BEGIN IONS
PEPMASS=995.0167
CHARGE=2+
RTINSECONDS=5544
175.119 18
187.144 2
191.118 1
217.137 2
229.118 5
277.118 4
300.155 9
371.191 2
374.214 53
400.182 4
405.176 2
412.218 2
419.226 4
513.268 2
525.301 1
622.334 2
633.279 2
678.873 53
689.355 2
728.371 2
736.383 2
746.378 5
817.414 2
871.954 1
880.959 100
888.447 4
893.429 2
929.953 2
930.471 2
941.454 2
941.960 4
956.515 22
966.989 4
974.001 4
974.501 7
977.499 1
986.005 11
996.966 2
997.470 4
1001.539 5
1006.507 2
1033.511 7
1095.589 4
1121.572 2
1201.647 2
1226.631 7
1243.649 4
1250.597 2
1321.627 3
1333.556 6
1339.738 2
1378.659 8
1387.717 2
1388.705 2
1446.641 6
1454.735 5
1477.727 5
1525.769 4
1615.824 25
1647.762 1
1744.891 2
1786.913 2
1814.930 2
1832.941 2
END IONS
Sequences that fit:
1. LDAFADLMRPLGLSDQAR (confident)
Mods: none; Formula: C86H141N25O27S; Mass error: +2.0 ppm; Explained intensity: 74%; Species: Paracoccus denitrificans; Precursor neutral mass: 1988.019 Da; Order taken from the database: L1-D2, F4-A5, M8-R9, P10-L11, L13-D15, Q16-A17
Interpreted peaks:
175.12  y1
229.12  b2
300.16  b3
374.21  y3
405.18  internal DAFA
622.33  b11++
678.87  y12++
689.36  y6
736.38  y13++
746.38  b7
871.95  y16-H2O++
880.96  y16++
929.95  y17-NH3++
956.52  y9
986.01  parent-H2O++
1033.51  b9
1095.59  y10-NH3
1226.63  b11-NH3
1243.65  b11
1454.74  y13-NH3
1525.77  y14-NH3
1615.82  b15

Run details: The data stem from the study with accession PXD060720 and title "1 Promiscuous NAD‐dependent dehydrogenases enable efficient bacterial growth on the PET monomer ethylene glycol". Biological source: Paracoccus denitrificans SD1. Sample conditions: material: cells. Proteins were digested with trypsin. Precursors were fragmented using HCD; instrument: Orbitrap Exploris 480.